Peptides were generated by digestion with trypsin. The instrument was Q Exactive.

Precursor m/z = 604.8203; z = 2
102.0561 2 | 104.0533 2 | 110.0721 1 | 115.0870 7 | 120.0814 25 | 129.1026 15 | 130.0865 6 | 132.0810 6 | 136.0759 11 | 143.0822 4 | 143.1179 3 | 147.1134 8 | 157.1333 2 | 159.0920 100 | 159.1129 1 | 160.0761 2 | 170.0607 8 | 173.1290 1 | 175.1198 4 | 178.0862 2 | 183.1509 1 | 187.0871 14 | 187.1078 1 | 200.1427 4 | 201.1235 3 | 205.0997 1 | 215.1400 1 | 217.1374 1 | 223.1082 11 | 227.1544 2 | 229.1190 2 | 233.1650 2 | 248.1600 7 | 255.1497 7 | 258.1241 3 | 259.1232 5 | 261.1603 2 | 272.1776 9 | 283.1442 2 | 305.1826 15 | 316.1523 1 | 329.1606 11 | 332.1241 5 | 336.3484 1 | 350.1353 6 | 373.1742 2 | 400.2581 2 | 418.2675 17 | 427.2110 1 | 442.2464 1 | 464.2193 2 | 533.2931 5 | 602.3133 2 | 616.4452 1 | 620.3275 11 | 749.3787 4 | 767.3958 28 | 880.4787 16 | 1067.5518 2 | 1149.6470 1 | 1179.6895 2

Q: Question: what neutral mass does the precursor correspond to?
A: 1207.626 Da = 2 × (m/z − 1.00728).

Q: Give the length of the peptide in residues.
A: It has 11 residues.

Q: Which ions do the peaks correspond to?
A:
- 159.0920: immonium W
- 767.3958: y7
- 120.0814: immonium F
- 418.2675: y4
- 880.4787: y8
- 305.1826: y3
- 129.1026: y1-H2O
- 620.3275: y6
- 329.1606: b3
- 147.1134: y1
- 248.1600: y2
- 115.0870: a2
- 130.0865: y1-NH3
- 350.1353: int(FSD)
- 533.2931: y5
- 332.1241: int(FSD-H2O)
- 749.3787: y7-H2O
- 143.0822: b2
- 201.1235: int(DL-CO)
- 258.1241: int(AW)
- 229.1190: int(DL)
- 233.1650: int(LF-CO)
- 261.1603: int(LF)
- 400.2581: y4-H2O
- 373.1742: int(SDLG)
- 602.3133: y6-H2O
- 316.1523: int(SDL)
- 442.2464: b4

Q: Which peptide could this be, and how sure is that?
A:
1. AAWLFSDLGTK (secure, 99%)

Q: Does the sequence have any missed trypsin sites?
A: Zero missed sites.

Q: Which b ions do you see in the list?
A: b2, b3 and b4.

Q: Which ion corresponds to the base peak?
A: The m/z 159.0920 peak is immonium W, meaning the immonium ion of tryptophan.